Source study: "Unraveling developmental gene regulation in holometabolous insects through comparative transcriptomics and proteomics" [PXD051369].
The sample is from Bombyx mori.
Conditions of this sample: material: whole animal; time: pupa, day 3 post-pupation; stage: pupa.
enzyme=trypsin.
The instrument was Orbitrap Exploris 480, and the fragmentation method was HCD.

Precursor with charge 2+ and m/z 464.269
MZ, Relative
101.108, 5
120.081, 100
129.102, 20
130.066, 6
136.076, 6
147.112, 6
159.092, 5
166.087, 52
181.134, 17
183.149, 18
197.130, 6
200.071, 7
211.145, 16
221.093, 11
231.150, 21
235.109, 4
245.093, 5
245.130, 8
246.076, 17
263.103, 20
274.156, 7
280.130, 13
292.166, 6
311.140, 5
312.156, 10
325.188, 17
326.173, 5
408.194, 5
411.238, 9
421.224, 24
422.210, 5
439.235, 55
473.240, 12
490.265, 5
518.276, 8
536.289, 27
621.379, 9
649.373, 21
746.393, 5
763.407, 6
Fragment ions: no ion series assigned
Candidate peptides: no reliable match